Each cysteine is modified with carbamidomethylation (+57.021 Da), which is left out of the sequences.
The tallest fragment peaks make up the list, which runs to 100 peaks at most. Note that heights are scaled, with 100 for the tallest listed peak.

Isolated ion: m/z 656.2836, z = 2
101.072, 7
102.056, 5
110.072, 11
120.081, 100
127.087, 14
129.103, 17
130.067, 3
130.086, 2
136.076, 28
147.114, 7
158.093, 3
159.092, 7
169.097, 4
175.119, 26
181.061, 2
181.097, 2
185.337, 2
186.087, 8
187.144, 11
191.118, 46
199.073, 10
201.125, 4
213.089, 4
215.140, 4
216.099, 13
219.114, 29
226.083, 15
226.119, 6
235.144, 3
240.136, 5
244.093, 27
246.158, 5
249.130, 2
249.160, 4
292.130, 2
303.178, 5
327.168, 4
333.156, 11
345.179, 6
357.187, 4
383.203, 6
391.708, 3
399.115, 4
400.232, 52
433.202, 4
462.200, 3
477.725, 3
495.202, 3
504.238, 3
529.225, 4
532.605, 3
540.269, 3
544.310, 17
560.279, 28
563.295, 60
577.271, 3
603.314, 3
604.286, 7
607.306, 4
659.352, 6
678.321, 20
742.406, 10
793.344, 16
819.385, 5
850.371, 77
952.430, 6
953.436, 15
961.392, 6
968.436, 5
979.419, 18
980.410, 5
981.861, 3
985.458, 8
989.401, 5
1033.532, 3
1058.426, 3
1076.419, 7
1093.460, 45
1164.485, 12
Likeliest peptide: FANEGDDYPQR (prob. 0.99)
Modified residues: none
Precursor mass error: -0.1 ppm
Bonds covered: 10 of 10
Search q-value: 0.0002
Precursor neutral mass: 1310.553 Da
Order not fixed by the main ion series: none
Peak annotations: 101.07 imm. Q, 102.06 imm. E, 120.08 imm. F, 136.08 imm. Y, 158.09 y1-NH3, 175.12 y1, 186.09 AN internal, 191.12 a2, 216.10 NE-CO internal, 219.11 b2, 226.08 NE-H2O internal, 226.12 PQ internal, 244.09 NE internal, 303.18 y2, 333.16 b3, 383.20 y3-NH3, 400.23 y3, 462.20 b4, 563.30 y4, 678.32 y5, 793.34 y6, 850.37 y7, 961.39 y8-H2O, 979.42 y8, 1076.42 y9-NH3, 1093.46 y9, 1164.49 y10

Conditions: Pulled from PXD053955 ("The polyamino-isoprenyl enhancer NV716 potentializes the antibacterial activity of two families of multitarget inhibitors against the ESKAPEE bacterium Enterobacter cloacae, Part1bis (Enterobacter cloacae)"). In terms of species, the sample is from Enterobacter cloacae. Recorded for this sample: strain: ATCC 23355; material: cell lysate; extract: streptavidin enrichment of click-labelled proteins. Protease for the digest: trypsin. The data come from Q Exactive Plus. Fragments with a clear isotope pattern were recalculated as singly charged ions.